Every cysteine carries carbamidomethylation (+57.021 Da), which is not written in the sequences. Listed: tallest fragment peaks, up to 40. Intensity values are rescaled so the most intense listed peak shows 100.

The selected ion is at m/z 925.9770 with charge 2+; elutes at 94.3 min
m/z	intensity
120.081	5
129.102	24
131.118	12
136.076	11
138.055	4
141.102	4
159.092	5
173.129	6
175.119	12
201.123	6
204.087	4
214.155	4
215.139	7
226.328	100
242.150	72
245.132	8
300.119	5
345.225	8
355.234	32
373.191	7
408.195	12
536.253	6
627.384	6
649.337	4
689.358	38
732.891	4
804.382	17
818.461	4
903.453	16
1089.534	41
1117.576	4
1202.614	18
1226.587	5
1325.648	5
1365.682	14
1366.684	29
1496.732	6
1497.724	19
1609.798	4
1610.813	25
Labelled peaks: 175.12 -> y1 +R, 345.23 -> y3 +GL, 689.36 -> y7, 804.38 -> y8 +D, 903.45 -> y9 +V, 1089.53 -> y10 +W, 1202.61 -> y11 +I, 1365.68 -> y12 +Y, 1496.73 -> y13 +M, 1609.80 -> y14 +L, 242.15 -> b2 +IQ, 355.23 -> b3 +L, 649.34 -> b5 +MY, 214.16 -> a2, 245.13 -> int(LM), 373.19 -> int(QLM), 408.20 -> int(LMY), 536.25 -> int(QLMY), 136.08 -> Y immonium, 159.09 -> W immonium
Shortlist: {"IQLMYIWVDGTGEGLR": 0.99}
Mods: none | Monoisotopic mass: 1849.9397 Da | Matched intensity: 55% | Measured neutral mass: 1849.939 Da

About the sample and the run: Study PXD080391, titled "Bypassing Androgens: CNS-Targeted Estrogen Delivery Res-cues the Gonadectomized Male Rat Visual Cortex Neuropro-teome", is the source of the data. The sample originates from Rattus norvegicus. The sample: strain: Brown Norway; material: visual cortex; treatment: orchiectomy. Peptides were generated by digestion with trypsin. Instrument used: Orbitrap Exploris 480.